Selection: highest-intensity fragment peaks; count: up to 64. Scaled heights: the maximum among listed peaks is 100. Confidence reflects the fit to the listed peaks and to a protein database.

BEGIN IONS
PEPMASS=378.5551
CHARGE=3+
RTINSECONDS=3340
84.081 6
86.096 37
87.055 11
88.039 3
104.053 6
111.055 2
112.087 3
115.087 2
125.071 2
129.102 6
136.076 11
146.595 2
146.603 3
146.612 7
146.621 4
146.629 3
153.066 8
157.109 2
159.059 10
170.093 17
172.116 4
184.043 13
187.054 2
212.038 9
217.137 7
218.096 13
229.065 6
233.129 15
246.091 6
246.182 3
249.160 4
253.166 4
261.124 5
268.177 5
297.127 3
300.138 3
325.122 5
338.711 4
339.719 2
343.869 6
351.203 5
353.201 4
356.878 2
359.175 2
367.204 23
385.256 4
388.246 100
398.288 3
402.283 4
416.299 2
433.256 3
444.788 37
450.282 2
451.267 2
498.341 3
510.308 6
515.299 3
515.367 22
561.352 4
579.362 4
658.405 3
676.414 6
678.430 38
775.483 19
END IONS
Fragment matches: [(246.182, "y2"), (402.283, "y3"), (515.367, "y4"), (678.430, "y5"), (339.719, "y5++"), (775.483, "y6"), (388.246, "y6++"), (444.788, "y7++"), (510.308, "y8++"), (246.091, "b2"), (359.175, "b3"), (385.256, "y3-NH3"), (498.341, "y4-NH3"), (229.065, "b2-NH3"), (87.055, "a1"), (218.096, "a2"), (233.129, "int. PY-CO"), (261.124, "int. PY"), (398.288, "int. LRK"), (433.256, "int. YLR"), (561.352, "int. YLRK"), (658.405, "int. PYLRK"), (84.081, "K-NH3 immonium"), (86.096, "L/I immonium"), (104.053, "M immonium"), (112.087, "R-NH3 immonium"), (136.076, "Y immonium")]
Possible identities:
* NMIPYLRKV, 99%
Modifications: none
Elemental formula: C52H88N14O12S
Theoretical neutral mass: 1132.6427 Da
Precursor mass error: +0.7 ppm
Share of listed intensity explained: 65%
Measured neutral mass: 1132.643 Da
Residues whose order the peaks leave open: K8-V9

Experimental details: Species: Homo sapiens. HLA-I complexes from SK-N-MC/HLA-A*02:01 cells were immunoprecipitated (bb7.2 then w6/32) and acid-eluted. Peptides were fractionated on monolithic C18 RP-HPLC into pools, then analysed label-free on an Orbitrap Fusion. Sample details: run type: fraction series; strain: SK-N-MC expressing HLA-A*02:01; material: cells; health: Ewing sarcoma; treatment: interferon gamma; dose: 100 IU/mL; time: 24 h; extract: HLA class I peptides (bb7.2 immunoprecipitation); fraction: 2. Take into account that no protease digestion was applied to these peptides. MS/MS on Orbitrap Fusion, fragmentation by HCD.